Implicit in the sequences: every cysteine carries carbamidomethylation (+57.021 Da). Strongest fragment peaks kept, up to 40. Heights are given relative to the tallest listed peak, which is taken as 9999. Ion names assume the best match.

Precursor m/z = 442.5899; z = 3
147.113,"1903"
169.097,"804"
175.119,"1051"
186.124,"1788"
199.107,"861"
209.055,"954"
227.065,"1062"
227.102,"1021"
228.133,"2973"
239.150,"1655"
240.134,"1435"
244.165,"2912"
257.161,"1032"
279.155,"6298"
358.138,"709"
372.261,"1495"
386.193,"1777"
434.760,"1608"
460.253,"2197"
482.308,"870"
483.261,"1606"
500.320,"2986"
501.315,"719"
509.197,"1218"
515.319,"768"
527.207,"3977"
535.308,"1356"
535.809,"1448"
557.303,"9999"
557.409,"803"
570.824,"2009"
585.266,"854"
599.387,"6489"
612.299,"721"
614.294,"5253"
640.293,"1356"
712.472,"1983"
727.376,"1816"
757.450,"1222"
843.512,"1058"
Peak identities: 599.387 is y5; 614.294 is b6; 500.320 is y4; 228.133 is internal VQ; 244.165 is y2; 570.824 is y10++; 712.472 is y6; 147.113 is y1; 727.376 is b7; 186.124 is b2; 239.150 is b3-H2O; 483.261 is b5; 372.261 is y3; 535.809 is y9++ M+1; 240.134 is b3-NH3; 535.308 is y9++; 843.512 is y7; 257.161 is b3; 227.102 is internal PE; 482.308 is y4-H2O; 199.107 is internal PE-CO; 169.097 is b2-NH3
Ranked matches:
#1 GKAPEMIVQKPK - 99%
Modifications: none | Theoretical neutral mass: 1324.7537 Da | Bonds covered: 9 of 11 | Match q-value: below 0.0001 | Precursor neutral mass: 1324.748 Da | Order not shown by the fragments: G1-K2, P4-E5

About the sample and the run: This sample is of Cricetulus griseus origin. Sample details: strain: CHO-K1 (monoclonal antibody producing); material: cells; medium: SFM-II; treatment: temperature shift to 31 °C. Enzymatic digestion was performed using trypsin. Spectra were recorded on Orbitrap Eclipse using HCD fragmentation.